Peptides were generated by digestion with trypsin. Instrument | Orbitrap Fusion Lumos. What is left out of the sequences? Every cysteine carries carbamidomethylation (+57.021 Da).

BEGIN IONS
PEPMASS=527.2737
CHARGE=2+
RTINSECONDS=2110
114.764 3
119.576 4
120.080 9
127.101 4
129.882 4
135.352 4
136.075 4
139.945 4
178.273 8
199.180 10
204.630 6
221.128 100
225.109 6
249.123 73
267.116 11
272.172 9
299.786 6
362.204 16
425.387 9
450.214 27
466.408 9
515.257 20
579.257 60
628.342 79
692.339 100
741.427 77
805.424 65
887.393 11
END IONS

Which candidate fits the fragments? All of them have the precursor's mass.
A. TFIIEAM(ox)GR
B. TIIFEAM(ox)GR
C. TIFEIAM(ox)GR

Pick A, TFIIEAM(ox)GR.

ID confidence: 0.99
Annotated peaks:
mz,ion
120.080,imm(F)
221.128,a_2
249.123,b_2
362.204,b_3
450.214,y_4
515.257,y_5-CH4SO
579.257,y_5
628.342,y_6-CH4SO
692.339,y_6
741.427,y_7-CH4SO
805.424,y_7